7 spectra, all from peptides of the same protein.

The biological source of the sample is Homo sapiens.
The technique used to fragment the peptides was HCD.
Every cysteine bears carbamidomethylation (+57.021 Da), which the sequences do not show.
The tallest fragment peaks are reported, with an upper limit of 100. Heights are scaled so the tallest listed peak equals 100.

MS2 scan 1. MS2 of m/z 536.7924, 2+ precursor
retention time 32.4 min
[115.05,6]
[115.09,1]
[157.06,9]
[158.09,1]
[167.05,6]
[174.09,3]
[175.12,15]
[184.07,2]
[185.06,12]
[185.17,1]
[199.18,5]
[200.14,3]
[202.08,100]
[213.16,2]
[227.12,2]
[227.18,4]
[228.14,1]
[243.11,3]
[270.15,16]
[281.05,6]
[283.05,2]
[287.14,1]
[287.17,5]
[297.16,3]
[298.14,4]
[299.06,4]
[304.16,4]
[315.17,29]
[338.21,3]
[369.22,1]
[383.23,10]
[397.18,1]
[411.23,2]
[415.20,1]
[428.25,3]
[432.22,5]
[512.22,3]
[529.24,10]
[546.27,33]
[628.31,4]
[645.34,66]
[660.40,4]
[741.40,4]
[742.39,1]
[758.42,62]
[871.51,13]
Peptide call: SNILVNQER (99%)
Annotation:
ion	m/z
y(1)-17	158.09
a(2)	174.09
y(1)	175.12
b(2)-18	184.07
b(2)-17	185.06
int. LV-28	185.17
int. IL-28	199.18
int. NI-28	200.14
b(2)	202.08
int. LV	213.16
int. IL	227.18
int. NI	228.14
int. NQ	243.11
y(2)-17	287.14
a(3)	287.17
b(3)-18	297.16
b(3)-17	298.14
y(2)	304.16
b(3)	315.17
b(4)-17	411.23
y(3)-17	415.20
b(4)	428.25
y(3)	432.22
y(4)-17	529.24
y(4)	546.27
y(5)-17	628.31
y(5)	645.34
y(6)	758.42
y(7)	871.51

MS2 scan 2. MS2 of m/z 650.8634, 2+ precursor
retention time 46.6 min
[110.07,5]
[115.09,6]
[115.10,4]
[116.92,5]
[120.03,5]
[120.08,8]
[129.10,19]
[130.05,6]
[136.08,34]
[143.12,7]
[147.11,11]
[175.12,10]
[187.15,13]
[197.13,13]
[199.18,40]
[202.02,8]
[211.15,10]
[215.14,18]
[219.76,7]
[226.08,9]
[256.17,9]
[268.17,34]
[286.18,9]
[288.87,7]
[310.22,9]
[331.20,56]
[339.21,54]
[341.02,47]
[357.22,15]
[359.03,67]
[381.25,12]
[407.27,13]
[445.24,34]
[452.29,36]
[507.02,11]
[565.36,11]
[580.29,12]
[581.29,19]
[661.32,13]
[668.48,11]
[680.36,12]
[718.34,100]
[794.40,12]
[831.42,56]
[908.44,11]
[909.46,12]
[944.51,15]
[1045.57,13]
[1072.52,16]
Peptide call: AALTLLGSENPSK (99%)
Annotation:
ion	m/z
a(2)	115.09
y(1)-18	129.10
y(1)	147.11
int. LT-28	187.15
int. LT-18	197.13
int. LT	215.14
b(3)	256.17
int. ALT-18	268.17
int. ALT	286.18
y(3)	331.20
b(4)-18	339.21
b(4)	357.22
y(4)	445.24
b(5)-18	452.29
y(6)	661.32
y(7)	718.34
y(8)	831.42
y(9)	944.51
y(10)	1045.57

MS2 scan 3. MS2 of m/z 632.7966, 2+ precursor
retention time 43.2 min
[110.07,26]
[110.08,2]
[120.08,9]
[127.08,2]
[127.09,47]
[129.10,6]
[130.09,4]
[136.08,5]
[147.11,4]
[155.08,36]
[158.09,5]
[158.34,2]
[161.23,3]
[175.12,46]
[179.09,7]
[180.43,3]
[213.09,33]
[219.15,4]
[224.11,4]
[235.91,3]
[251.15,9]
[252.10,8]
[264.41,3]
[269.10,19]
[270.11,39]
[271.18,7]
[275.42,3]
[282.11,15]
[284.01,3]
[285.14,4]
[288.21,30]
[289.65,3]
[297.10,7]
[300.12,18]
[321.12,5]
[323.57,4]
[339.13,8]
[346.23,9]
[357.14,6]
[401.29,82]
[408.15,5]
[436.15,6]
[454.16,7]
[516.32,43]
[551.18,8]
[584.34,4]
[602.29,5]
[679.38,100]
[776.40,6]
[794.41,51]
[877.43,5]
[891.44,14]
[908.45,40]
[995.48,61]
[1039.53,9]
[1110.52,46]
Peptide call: GPDSNDYDILR (99%)
Annotation:
ion	m/z
a(2)	127.09
imm. Y	136.08
b(2)	155.08
y(1)-17	158.09
y(1)	175.12
int. PD	213.09
b(3)-18	252.10
b(3)	270.11
y(2)-17	271.18
int. PDS-18	282.11
y(2)	288.21
int. PDS	300.12
b(4)-18	339.13
b(4)	357.14
y(3)	401.29
b(5)-17	454.16
y(4)	516.32
y(5)	679.38
y(6)-18	776.40
y(6)	794.41
y(7)	908.45
y(8)	995.48
y(9)	1110.52

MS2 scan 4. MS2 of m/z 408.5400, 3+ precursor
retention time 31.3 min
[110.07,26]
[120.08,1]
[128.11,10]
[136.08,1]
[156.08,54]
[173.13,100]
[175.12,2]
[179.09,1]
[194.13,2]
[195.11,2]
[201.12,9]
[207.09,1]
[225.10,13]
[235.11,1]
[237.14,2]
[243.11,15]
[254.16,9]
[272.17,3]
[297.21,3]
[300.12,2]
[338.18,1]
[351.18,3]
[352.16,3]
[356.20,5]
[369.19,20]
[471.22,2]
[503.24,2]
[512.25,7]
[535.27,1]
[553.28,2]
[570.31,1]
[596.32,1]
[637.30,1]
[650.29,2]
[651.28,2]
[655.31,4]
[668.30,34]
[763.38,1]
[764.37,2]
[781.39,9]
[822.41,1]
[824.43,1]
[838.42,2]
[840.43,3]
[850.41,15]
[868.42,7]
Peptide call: SIPRDPSDLSH (99%)
Annotation:
ion	m/z
imm. H	110.07
y(1)	156.08
a(2)	173.13
b(2)	201.12
y(2)-18	225.10
y(2)	243.11
int. PR	254.16
int. DPS	300.12
y(3)-18	338.18
y(3)	356.20
int. PRD	369.19
y(4)	471.22
y(9)-18^2	503.24
y(9)^2	512.25
int. PRDPS	553.28
y(6)-18	637.30
y(6)	655.31
int. PRDPSD	668.30
a(8)	840.43
b(8)-18	850.41
b(8)	868.42

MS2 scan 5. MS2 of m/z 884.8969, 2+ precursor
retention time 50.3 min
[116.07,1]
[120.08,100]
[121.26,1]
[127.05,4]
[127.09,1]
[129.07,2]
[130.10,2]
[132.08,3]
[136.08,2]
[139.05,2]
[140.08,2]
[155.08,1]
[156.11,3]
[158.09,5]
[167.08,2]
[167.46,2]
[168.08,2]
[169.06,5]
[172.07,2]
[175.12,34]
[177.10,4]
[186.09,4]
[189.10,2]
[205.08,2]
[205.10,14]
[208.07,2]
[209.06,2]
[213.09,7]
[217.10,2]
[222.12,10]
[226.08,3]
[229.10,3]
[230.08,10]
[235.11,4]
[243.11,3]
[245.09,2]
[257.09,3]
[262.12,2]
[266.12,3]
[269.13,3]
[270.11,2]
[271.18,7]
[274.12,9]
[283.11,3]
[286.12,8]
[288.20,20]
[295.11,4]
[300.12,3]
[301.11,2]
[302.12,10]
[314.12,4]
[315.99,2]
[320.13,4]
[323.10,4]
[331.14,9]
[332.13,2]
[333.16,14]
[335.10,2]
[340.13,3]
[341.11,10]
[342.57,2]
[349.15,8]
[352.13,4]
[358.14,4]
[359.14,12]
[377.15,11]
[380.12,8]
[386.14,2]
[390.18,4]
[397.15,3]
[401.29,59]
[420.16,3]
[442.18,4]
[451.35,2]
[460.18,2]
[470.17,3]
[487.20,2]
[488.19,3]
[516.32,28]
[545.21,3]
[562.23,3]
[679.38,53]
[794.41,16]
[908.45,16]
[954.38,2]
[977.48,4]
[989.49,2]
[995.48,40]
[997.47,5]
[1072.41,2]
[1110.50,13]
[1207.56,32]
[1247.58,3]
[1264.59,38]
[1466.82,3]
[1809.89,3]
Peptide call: GDFGQGPDSNDYDILR (98%)
Annotation:
ion	m/z
imm. F	120.08
int. GP-28	127.09
imm. Y	136.08
int. GP	155.08
y(1)-17	158.09
y(1)	175.12
int. FG-28	177.10
int. GQ	186.09
int. FG	205.10
int. PD	213.09
int. ND	230.08
int. GQG	243.11
int. GPD	270.11
y(2)-17	271.18
y(2)	288.20
int. PDS	300.12
b(3)-18	302.12
b(3)	320.13
int. FGQ	333.16
a(4)	349.15
b(4)-18	359.14
b(4)	377.15
int. FGQG	390.18
y(3)	401.29
b(5)-18	487.20
y(4)	516.32
b(6)	562.23
y(5)	679.38
y(6)	794.41
y(7)	908.45
y(8)-18	977.48
y(8)	995.48
b(11)-18	1072.41
y(9)	1110.50
y(10)	1207.56
y(11)	1264.59

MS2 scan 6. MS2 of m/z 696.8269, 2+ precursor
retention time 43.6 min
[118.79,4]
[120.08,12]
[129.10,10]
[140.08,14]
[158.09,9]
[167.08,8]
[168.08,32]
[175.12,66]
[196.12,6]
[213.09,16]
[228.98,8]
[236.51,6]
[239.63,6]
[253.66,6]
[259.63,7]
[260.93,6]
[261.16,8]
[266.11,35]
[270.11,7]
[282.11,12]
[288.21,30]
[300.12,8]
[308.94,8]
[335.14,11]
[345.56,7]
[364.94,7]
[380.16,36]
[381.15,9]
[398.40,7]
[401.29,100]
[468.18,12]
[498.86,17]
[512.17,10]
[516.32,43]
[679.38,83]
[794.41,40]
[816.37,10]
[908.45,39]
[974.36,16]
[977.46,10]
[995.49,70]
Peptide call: QGPDSNDYDILR (99%)
Annotation:
ion	m/z
a(2)	158.09
b(2)-18	168.08
y(1)	175.12
int. PD	213.09
b(3)-17	266.11
int. GPD	270.11
int. PDS-18	282.11
y(2)	288.21
int. PDS	300.12
b(4)-18	380.16
b(4)-17	381.15
y(3)	401.29
b(5)-17	468.18
y(4)	516.32
y(5)	679.38
y(6)	794.41
y(7)	908.45
b(9)-18	974.36
y(8)-18	977.46
y(8)	995.49

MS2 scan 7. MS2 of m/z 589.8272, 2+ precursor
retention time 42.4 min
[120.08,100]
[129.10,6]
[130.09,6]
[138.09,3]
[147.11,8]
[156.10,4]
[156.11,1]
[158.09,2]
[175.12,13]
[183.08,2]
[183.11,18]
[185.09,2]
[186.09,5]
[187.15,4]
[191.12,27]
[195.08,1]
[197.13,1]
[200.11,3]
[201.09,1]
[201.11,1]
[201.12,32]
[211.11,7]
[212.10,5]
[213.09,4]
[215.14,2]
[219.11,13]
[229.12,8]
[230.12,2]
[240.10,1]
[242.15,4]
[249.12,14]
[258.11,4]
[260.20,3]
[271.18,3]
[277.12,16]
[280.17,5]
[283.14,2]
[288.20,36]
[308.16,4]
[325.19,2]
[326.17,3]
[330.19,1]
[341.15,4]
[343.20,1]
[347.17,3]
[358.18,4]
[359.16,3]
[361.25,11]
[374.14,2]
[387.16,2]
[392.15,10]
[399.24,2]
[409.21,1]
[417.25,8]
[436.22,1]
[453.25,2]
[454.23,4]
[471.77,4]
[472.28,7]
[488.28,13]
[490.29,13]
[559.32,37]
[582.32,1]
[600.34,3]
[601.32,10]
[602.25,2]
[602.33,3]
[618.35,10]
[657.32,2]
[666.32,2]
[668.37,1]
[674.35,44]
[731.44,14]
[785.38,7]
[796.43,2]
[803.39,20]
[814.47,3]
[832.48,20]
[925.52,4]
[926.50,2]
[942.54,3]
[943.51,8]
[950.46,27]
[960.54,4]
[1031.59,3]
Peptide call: FAQTLQETLK (99%)
Annotation:
ion	m/z
imm. F	120.08
y(1)-18	129.10
y(1)-17	130.09
y(1)	147.11
a(2)	191.12
b(2)-18	201.11
b(2)	219.11
y(2)	260.20
int. QTL-18	325.19
int. QTL	343.20
b(3)	347.17
y(3)	361.25
y(8)-18^2	471.77
y(4)-18	472.28
y(4)	490.29
y(5)-18	600.34
y(5)-17	601.32
y(5)	618.35
y(6)	731.44
y(7)-18	814.47
y(7)	832.48
y(8)-17	943.51
y(8)	960.54
y(9)	1031.59

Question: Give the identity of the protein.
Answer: Endonuclease/exonuclease/phosphatase family domain-containing protein 1 (EEPD1, Q7L9B9).

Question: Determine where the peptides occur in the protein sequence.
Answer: SIPRDPSDLSH (10-20), SNILVNQER (31-39), AALTLLGSENPSK (406-418), FAQTLQETLK (429-438), GDFGQGPDSNDYDILR (447-462), QGPDSNDYDILR (451-462), GPDSNDYDILR (452-462).

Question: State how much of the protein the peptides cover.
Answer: 59 of 569 residues (10%).